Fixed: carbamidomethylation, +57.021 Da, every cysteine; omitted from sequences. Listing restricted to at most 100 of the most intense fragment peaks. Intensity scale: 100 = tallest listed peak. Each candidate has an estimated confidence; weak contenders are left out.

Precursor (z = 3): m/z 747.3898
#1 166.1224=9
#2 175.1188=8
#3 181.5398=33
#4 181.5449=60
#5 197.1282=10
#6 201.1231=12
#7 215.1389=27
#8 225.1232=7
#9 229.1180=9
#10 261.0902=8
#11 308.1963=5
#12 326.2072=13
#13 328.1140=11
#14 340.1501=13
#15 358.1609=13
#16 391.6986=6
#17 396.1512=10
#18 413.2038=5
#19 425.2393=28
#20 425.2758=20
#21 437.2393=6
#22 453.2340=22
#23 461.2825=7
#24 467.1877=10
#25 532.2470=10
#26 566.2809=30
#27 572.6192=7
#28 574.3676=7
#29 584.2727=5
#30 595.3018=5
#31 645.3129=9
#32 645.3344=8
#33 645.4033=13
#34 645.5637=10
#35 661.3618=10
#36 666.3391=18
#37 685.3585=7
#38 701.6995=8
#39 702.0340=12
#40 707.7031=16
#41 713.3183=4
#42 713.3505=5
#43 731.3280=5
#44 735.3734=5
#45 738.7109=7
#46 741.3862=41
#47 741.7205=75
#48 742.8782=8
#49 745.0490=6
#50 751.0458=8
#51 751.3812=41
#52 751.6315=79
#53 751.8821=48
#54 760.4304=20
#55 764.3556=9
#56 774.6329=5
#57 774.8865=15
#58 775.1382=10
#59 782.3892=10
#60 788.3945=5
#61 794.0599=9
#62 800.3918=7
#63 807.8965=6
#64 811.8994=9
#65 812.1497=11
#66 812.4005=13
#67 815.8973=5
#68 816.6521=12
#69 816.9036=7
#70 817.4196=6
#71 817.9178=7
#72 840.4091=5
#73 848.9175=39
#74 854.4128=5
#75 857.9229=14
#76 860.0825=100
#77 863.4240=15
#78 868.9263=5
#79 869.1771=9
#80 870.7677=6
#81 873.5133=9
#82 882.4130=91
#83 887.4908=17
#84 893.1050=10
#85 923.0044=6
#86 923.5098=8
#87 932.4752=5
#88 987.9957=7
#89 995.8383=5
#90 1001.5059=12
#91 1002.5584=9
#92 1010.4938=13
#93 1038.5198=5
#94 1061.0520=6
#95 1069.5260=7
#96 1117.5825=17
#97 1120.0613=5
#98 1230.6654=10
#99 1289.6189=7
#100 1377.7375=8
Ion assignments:
175.12 → y1
461.28 → y4
574.37 → y5
645.40 → y6
760.43 → y7
873.51 → y8
1002.56 → y9
1117.58 → y10
1230.67 → y11
1377.74 → y12
887.49 → y16++
923.00 → y17++
661.36 → y18+++
396.15 → b3
467.19 → b4
764.36 → b7
863.42 → b8
1010.49 → b9
741.39 → prec-H2O+++
741.72 → prec-NH3+++
340.15 → int IDE-H2O
358.16 → int IDE
923.51 → y17++ M+1
Proposed peptides:
  EEHAPSIVFIDEIDAIGTKR (prob. 99%)
Modifications: none
Theoretical neutral mass: 2239.1485 Da
Error: -0.4 ppm
Cleavage: one end was not made by the enzyme

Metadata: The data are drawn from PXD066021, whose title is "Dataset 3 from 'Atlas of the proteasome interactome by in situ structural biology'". In terms of species, the sample is from Homo sapiens. Recorded for this sample: strain: HCT116; material: cells; genotype: RPN11 biotin-TEV tagged knock-in; treatment: in situ SDA UV crosslinking. Proteins were cut into peptides with trypsin. For these measurements the instrument was Orbitrap Eclipse.